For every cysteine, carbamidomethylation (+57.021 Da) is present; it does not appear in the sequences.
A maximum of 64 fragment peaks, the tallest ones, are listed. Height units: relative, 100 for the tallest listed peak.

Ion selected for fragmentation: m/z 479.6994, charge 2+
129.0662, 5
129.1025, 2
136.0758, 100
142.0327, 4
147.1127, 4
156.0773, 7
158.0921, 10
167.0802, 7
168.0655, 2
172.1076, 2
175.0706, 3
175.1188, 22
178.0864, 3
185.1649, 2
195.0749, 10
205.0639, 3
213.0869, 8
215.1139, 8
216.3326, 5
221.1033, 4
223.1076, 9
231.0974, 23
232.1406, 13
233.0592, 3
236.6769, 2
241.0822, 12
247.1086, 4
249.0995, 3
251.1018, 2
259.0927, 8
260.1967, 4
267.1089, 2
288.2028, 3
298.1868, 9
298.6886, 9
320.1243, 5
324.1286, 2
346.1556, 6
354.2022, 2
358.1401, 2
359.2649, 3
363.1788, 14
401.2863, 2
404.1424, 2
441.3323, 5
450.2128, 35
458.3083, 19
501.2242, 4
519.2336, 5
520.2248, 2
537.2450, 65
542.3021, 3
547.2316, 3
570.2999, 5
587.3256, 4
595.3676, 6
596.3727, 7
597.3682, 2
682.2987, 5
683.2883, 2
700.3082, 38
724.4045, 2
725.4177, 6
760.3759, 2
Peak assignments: 175.1188 is y1, 232.1406 is y2, 363.1788 is y3, 450.2128 is y4, 537.2450 is y5, 700.3082 is y6, 259.0927 is b2, 158.0921 is y1-NH3, 215.1139 is y2-NH3, 346.1556 is y3-NH3, 519.2336 is y5-H2O, 682.2987 is y6-H2O, 683.2883 is y6-NH3, 241.0822 is b2-H2O, 404.1424 is b3-H2O, 231.0974 is a2, 175.0706 is SS internal, 223.1076 is YS-CO internal, 251.1018 is YS internal, 136.0758 is imm. Y
Possible peptides:
1. EEYSSMGR (99%)
Mods: none
Chemical formula: C38H59N11O16S
Theoretical neutral mass: 957.3862 Da
Matched intensity: 66%
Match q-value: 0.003
Protein match: Major urinary protein 21 (Mup21, Q80YX8)
Protein positions: 20-27
Organism: Mus musculus
Order not shown by the fragments: none

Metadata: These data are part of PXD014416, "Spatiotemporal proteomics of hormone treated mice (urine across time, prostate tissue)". The sample was taken from Mus musculus. The sample: material: urine; treatment: untreated (before hormone pellet); time: 0 weeks. The proteins underwent trypsin digestion. Precursors were fragmented using HCD; instrument: Q Exactive.